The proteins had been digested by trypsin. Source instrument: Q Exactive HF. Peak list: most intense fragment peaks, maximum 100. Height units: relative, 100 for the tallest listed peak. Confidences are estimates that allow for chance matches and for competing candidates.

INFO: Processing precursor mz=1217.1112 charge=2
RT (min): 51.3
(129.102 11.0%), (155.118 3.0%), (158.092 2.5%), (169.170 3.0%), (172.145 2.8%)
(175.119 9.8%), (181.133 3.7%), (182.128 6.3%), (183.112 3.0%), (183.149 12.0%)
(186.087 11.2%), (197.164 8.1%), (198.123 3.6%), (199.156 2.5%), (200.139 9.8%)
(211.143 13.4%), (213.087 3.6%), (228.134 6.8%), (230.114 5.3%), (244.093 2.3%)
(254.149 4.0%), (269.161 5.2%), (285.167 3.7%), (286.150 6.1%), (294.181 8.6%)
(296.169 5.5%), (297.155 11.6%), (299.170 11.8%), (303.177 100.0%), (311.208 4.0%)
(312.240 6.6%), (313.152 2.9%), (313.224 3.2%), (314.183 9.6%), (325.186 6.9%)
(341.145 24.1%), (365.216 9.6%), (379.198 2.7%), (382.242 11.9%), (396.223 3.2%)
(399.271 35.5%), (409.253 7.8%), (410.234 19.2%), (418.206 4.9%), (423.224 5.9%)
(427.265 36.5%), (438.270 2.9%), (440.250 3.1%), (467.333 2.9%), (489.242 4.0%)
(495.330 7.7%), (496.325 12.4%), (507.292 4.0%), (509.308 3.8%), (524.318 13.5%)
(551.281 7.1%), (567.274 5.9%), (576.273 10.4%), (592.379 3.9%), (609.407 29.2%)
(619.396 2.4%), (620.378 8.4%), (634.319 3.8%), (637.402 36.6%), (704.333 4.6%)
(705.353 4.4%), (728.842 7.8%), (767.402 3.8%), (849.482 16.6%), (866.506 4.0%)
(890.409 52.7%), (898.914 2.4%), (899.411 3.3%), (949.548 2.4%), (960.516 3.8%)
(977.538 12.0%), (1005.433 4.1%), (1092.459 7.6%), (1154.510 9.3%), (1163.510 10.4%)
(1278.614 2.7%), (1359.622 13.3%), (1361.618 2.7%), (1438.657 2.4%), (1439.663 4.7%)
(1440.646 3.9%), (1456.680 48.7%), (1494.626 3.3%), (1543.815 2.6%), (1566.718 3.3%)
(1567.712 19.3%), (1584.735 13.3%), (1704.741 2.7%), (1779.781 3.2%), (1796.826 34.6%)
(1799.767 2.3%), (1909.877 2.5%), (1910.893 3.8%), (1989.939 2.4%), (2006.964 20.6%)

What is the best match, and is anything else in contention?
1) KANLPLPDQPPVASDWQSADQR (very strong)

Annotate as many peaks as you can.
303.177 is y2, 890.409 is y7, 1456.680 is y13, 637.402 is b6, 427.265 is b4, 399.271 is a4, 1796.826 is y16, 609.407 is a6, 341.145 is internal PDQ, 2006.964 is y18, 1567.712 is y14-NH3, 410.234 is b4-NH3, 849.482 is b8, 524.318 is b5, 211.143 is internal LP, 1359.622 is y12, 1584.735 is y14, 496.325 is a5, 183.149 is internal LP-CO, 977.538 is b9, 299.170 is internal ANL, 297.155 is b3-NH3, 186.087 is internal AN, 576.273 is y5, 1163.510 is y10, 200.139 is b2, 175.119 is y1, 365.216 is internal PPVA, 314.183 is b3, 294.181 is internal PPV, 620.378 is b6-NH3, 409.253 is b4-H2O, 728.842 is y13(2+), 1092.459 is y9, 551.281 is internal PLPDQ, 325.186 is internal NLP, 228.134 is internal NL, 182.128 is b2-H2O, 286.150 is y2-NH3, 423.224 is internal PLPD, 567.274 is internal PPVASD, 296.169 is b3-H2O, 418.206 is y3, 1439.663 is y13-NH3, 704.333 is y6, 1005.433 is y8, 489.242 is y4, 507.292 is b5-NH3, 960.516 is b9-NH3, 634.319 is internal PDQPPV, 1910.893 is y17 isotope, 285.167 is y2-H2O, 213.087 is internal PD, 899.411 is y16(2+) isotope, 1566.718 is y14-H2O, 1779.781 is y16-NH3, 396.223 is internal ANLP, 183.112 is b2-NH3, 438.270 is internal NLPL, 172.145 is a2, 1543.815 is b15, 1909.877 is y17, 158.092 is y1-NH3, 898.914 is y16(2+), 1438.657 is y13-H2O, 949.548 is a9, 619.396 is b6-H2O, 1989.939 is y18-NH3, 244.093 is internal DQ